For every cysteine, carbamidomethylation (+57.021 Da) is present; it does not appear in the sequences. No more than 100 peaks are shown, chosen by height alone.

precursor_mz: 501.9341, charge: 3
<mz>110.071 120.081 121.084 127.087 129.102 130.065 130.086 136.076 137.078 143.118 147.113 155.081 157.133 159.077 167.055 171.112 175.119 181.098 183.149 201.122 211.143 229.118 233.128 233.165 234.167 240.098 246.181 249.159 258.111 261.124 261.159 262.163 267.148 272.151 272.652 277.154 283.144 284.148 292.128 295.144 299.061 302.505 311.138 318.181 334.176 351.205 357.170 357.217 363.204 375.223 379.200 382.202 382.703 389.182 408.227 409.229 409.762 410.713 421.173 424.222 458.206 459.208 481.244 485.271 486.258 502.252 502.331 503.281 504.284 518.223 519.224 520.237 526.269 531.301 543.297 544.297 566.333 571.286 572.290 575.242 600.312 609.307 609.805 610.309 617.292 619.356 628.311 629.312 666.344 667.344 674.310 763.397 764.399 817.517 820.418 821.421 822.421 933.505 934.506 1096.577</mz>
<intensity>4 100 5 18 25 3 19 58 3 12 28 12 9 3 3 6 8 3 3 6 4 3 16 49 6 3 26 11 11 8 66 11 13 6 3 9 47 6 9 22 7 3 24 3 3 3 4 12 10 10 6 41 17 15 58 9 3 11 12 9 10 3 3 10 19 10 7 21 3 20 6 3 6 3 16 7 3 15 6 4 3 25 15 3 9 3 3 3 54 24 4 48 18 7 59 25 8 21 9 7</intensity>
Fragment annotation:
- y1 +K, 147.11
- y2 +V, 246.18
- y3 +E, 375.22
- y5 +YQ, 666.34
- y6 +P, 763.40
- y6++, 382.20
- y7 +G, 820.42
- y7++, 410.71
- y8 +L, 933.51
- b2 +LF, 261.16
- b3 +F, 408.23
- b4 +Y, 571.29
- y1-H2O, 129.10
- y1-NH3, 130.09
- y4-H2O, 485.27
- y4-NH3, 486.26
- a2, 233.17
- a4, 543.30
- internal GP-CO, 127.09
- internal LG-CO, 143.12
- internal GP, 155.08
- internal LG, 171.11
- internal EV-CO, 201.12
- internal EV, 229.12
- internal PY-CO, 233.13
- internal YL-CO, 249.16
- internal PY, 261.12
- internal FF-CO, 267.15
- internal YL, 277.15
- internal FY-CO, 283.14
- internal YQ, 292.13
- internal FF, 295.14
- internal FY, 311.14
- internal YLG, 334.18
- internal PYQ, 389.18
- internal YQE, 421.17
- internal FYL, 424.22
- internal FFY, 458.21
- internal FYLG, 481.24
- internal PYQE, 518.22
- internal YQEV, 520.24
- internal PYQEV, 617.29
- imm F, 120.08
- imm Y, 136.08
- imm F M+1, 121.08
- imm Y M+1, 137.08
- a2 M+1, 234.17
- b2 M+1, 262.16
- internal FY-CO M+1, 284.15
- y6++ M+1, 382.70
- b3 M+1, 409.23
- internal FFY M+1, 459.21
- internal PYQE M+1, 519.22
- a4 M+1, 544.30
- b4 M+1, 572.29
- y5 M+1, 667.34
- y6 M+1, 764.40
- y7 M+1, 821.42
- y7 M+2, 822.42
- y8 M+1, 934.51
Suggested sequence: LFFYLGPYQEVK
Certainty: 99%
Mods: none
Chemical formula: C76H106N14O18
Theoretical neutral mass: 1502.7810 Da
Precursor mass error: -0.3 ppm
Backbone bonds with an ion: 9 of 11
Measured neutral mass: 1502.780 Da
Order not fixed by the main ion series: L1-F2, Y8-Q9

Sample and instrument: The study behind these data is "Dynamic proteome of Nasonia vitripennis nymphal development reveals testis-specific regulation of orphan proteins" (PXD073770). The sample was sourced from Nasonia vitripennis. Protease used: trypsin. Source instrument: Q Exactive HF.